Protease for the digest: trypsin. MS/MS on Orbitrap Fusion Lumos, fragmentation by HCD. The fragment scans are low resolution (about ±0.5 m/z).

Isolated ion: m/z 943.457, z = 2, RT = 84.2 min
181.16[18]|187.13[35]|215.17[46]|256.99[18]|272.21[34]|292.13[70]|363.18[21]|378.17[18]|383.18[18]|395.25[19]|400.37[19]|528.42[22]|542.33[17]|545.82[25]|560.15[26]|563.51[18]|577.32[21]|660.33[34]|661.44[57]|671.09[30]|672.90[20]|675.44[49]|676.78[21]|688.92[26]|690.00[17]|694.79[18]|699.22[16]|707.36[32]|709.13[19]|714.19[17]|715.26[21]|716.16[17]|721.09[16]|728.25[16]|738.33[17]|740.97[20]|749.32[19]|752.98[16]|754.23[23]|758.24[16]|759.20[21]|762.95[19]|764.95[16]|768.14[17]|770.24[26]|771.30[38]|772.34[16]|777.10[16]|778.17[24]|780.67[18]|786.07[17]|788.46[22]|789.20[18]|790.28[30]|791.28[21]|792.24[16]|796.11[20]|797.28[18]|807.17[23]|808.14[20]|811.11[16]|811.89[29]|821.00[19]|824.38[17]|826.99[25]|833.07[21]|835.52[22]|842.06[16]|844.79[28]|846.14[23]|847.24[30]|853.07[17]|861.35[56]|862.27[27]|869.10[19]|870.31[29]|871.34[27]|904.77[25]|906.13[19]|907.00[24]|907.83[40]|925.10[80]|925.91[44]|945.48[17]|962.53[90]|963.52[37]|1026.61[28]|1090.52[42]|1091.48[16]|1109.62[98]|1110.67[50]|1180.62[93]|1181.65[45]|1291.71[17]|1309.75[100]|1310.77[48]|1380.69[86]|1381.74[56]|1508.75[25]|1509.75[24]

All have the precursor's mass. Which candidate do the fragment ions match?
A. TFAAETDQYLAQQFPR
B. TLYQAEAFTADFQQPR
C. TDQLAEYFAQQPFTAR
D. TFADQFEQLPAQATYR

Choose B, TLYQAEAFTADFQQPR.

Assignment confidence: very strong
Peak identities:
a2	187.13
b2	215.17
y2	272.21
b3	378.17
y3	400.37
y4	528.42
b5	577.32
y5	675.44
y6	790.28
y7	861.35
y7 isotope	862.27
y8-NH3	945.48
y8	962.53
y8 isotope	963.52
y9	1109.62
y9 isotope	1110.67
y10	1180.62
y10 isotope	1181.65
y11	1309.75
y11 isotope	1310.77
y12	1380.69
y12 isotope	1381.74
y13	1508.75
y13 isotope	1509.75